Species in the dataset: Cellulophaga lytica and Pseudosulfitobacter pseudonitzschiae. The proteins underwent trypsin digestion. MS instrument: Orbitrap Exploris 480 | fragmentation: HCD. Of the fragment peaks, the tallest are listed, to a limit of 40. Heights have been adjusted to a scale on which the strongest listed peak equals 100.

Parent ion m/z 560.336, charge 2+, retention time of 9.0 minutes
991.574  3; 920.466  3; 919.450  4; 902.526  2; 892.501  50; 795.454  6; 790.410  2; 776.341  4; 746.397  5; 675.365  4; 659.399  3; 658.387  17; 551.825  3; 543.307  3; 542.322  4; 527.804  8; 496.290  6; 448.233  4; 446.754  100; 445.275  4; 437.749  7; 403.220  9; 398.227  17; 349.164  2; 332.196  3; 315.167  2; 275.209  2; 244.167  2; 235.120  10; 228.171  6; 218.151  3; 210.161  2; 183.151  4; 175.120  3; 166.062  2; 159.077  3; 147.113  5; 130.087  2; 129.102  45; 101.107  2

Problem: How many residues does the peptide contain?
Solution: Residues: 10.

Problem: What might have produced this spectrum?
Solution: KVPHNVLNAK (0.99)

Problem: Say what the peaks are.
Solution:
* 446.754 = y8^2
* 892.501 = y8
* 129.102 = y1-H2O
* 398.227 = y7^2
* 658.387 = y6
* 235.120 = int(PH)
* 496.290 = y9^2
* 795.454 = y7
* 228.171 = b2
* 147.113 = y1
* 445.275 = y4
* 448.233 = int(VPHN)
* 991.574 = y9
* 332.196 = y3
* 551.825 = precursor-NH3^2
* 218.151 = y2
* 349.164 = int(PHN)
* 101.107 = a1
* 130.087 = y1-NH3
* 902.526 = b8
* 315.167 = y3-NH3
* 210.161 = b2-H2O

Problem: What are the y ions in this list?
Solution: y1, y2, y3, y4, y6, y7, y8 and y9.